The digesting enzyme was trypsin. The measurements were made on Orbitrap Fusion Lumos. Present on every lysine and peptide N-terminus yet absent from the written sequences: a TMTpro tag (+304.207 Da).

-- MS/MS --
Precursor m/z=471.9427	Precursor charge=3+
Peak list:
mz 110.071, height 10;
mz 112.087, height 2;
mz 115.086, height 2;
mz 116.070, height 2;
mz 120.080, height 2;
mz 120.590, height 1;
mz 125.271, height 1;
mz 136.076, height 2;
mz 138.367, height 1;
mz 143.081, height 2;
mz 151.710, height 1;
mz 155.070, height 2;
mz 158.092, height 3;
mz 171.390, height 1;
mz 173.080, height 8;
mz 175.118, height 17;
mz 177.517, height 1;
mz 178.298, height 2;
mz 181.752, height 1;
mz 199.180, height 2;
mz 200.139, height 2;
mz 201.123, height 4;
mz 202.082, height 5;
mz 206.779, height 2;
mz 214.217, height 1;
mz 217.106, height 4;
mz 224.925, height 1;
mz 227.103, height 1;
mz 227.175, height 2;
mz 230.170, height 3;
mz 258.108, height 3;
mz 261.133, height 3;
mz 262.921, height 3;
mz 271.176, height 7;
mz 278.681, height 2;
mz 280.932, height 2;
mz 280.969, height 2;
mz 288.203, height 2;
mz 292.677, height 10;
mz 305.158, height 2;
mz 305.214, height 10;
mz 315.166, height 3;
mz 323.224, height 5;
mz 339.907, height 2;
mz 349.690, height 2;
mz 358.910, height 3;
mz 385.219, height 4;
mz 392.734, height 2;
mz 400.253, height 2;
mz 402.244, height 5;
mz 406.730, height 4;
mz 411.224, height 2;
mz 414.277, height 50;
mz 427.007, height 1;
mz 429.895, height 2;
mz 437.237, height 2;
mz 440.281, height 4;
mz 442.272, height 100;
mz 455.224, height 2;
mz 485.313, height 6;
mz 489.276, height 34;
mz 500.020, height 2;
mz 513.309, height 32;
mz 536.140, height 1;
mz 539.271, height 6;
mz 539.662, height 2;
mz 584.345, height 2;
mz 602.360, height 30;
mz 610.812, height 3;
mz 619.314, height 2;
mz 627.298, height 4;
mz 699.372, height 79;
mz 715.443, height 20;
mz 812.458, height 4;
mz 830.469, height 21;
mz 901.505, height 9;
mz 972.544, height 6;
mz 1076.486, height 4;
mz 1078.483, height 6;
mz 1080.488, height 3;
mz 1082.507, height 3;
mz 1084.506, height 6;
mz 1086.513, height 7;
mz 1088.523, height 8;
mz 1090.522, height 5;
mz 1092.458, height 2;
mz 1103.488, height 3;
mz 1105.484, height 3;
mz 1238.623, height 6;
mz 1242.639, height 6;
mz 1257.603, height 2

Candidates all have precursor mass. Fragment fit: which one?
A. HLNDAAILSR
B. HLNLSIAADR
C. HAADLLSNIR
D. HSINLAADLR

The peptide is HAADLLSNIR (C). Number of matched b and y ions: 3 for A, 3 for B, 16 for C and 4 for D.

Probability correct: 0.99
Peak annotations: 175.12 is y1, 288.20 is y2, 402.24 is y3, 489.28 is y4, 602.36 is y5, 715.44 is y6, 830.47 is y7, 901.51 is y8, 972.54 is y9, 442.27 is b1, 513.31 is b2, 584.35 is b3, 292.68 is b3^2, 699.37 is b4, 812.46 is b5, 406.73 is b5^2, 158.09 is y1-17, 271.18 is y2-17, 385.22 is y3-17, 414.28 is a1, 485.31 is a2, 115.09 is internal AA-28, 143.08 is internal AA, 199.18 is internal LL-28, 201.12 is internal LS, 202.08 is internal SN, 227.18 is internal LL, 258.11 is internal AAD, 315.17 is internal LSN, 110.07 is Imm-H, 112.09 is Imm-R-17, 305.21 is whole tag